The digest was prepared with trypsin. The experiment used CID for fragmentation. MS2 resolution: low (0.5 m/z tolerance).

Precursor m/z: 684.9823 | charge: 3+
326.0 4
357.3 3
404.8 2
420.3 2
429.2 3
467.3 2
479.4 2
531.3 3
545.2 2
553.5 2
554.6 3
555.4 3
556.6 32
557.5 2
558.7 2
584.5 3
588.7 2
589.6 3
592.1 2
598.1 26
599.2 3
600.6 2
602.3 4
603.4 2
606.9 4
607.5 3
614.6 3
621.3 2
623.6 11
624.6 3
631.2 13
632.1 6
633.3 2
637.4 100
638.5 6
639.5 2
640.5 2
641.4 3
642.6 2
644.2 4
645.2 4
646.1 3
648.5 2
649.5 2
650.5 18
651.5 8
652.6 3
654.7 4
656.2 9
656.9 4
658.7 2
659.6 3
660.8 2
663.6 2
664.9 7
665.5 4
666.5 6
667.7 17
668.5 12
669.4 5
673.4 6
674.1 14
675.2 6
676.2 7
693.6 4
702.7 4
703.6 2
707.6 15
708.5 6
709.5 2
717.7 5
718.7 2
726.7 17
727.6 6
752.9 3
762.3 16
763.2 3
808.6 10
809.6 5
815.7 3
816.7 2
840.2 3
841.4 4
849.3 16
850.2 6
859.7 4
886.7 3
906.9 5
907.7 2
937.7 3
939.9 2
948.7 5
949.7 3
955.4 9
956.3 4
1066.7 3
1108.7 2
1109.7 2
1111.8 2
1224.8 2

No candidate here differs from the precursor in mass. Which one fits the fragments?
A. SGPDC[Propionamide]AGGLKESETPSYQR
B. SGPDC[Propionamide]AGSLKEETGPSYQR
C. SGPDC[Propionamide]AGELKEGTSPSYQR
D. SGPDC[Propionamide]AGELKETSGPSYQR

It's B: SGPDC[Propionamide]AGSLKEETGPSYQR.

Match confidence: 90%
Fragment assignments: 357.3 b4+, 531.3 b5+, 553.5 y4+, 598.1 y10++, 602.3 b6+, 603.4 b6+ iso1, 623.6 b12++, 637.4 y17+++, 650.5 y5+, 651.5 y5+ iso1, 656.2 y18+++, 674.1 b13++, 707.6 y6+, 708.5 y6+ iso1, 726.7 y13++, 762.3 y14++, 808.6 y7+, 809.6 y7+ iso1, 849.3 y15++, 937.7 y8+, 955.4 y17++, 1066.7 y9+